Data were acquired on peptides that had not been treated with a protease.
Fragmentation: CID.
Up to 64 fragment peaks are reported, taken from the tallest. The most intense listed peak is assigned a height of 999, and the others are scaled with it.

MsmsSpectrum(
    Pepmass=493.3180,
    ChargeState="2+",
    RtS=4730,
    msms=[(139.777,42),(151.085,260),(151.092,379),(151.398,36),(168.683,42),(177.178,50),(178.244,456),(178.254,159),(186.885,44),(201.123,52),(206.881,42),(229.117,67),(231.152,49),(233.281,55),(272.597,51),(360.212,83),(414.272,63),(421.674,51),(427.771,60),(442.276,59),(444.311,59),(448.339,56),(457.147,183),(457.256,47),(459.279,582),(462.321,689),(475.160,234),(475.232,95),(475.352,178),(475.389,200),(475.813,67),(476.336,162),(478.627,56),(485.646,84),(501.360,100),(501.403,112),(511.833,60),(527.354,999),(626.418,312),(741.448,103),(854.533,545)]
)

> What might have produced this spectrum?
1. KTIAIVDLI [99%]

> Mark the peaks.
y3 360.212 | b4 414.272 | b8^2 427.771 | y4 459.279 | b5 527.354 | b6 626.418 | b7 741.448 | b8 854.533

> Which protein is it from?
Intraflagellar transport protein 172 homolog (IFT172, Q9UG01), residues 466 to 474.

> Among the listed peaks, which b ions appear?
b4, b5, b6, b7 and b8.